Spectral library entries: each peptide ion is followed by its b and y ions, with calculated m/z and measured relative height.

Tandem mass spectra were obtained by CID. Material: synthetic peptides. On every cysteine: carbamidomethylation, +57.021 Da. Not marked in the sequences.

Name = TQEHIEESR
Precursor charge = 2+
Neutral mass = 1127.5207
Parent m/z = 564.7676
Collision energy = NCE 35
Peak m/z, intensity, label
175.119, 22, y1
230.114, 25, b2
262.151, 57, y2
317.164, 4, y5^2
359.156, 28, b3
385.693, 12, y6^2
391.194, 21, y3
434.196, 11, b7^2
450.215, 38, y7^2
477.712, 16, b8^2
496.215, 47, b4
514.244, 20, y8^2
520.236, 100, y4
609.299, 46, b5
633.320, 70, y5
770.379, 68, y6
867.384, 71, b7
899.422, 81, y7
954.416, 20, b8

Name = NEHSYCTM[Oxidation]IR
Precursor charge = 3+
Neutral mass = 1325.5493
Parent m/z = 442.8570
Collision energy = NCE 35
Peak m/z, intensity, label
175.119, 16, y1
218.123, 1, y3^2
244.093, 7, b2
268.647, 11, y4^2
288.203, 27, y2
316.127, 28, b5^2
348.662, 50, y5^2
381.152, 3, b3
396.142, 64, b6^2
430.194, 10, y6^2
435.238, 43, y3
468.184, 5, b4
473.710, 4, y7^2
520.184, 23, b8^2
536.286, 100, y4
542.239, 27, y8^2
576.726, 10, b9^2
606.760, 20, y9^2
631.247, 24, b5
696.317, 24, y5
791.278, 6, b6
892.325, 1, b7
946.412, 1, y7
1039.361, 1, b8

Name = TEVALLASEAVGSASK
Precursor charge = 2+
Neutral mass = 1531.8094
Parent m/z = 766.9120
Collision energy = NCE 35
Peak m/z, intensity, label
231.098, 4, b2
234.145, 4, y2
305.182, 14, y3
330.166, 6, b3
392.214, 57, y4
401.203, 6, b4
449.235, 98, y5
453.730, 1, y10^2
510.272, 3, y11^2
514.287, 17, b5
548.304, 48, y6
602.333, 1, y13^2
619.341, 42, y7
627.371, 33, b6
698.408, 45, b7
716.388, 1, y15^2
748.384, 58, y8
785.440, 12, b8
835.416, 91, y9
906.453, 100, y10
914.483, 22, b9
985.520, 35, b10
1019.537, 39, y11
1084.589, 82, b11
1132.621, 14, y12
1141.610, 69, b12
1203.658, 12, y13
1228.642, 18, b13
1299.679, 3, b14
1302.726, 4, y14
1386.711, 17, b15

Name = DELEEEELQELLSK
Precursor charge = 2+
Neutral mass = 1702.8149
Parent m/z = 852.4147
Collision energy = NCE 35
Peak m/z, intensity, label
245.077, 7, b2
347.229, 54, y3
358.161, 17, b3
460.313, 39, y4
487.203, 25, b4
589.356, 72, y5
616.246, 24, b5
673.838, 4, y11^2
717.414, 89, y6
730.380, 44, y12^2
745.289, 29, b6
794.901, 2, y13^2
830.498, 54, y7
874.331, 28, b7
959.541, 78, y8
987.415, 70, b8
1088.583, 75, y9
1115.474, 40, b9
1217.626, 88, y10
1244.516, 48, b10
1346.669, 48, y11
1357.601, 91, b11
1459.753, 4, y12
1470.685, 100, b12
1557.717, 20, b13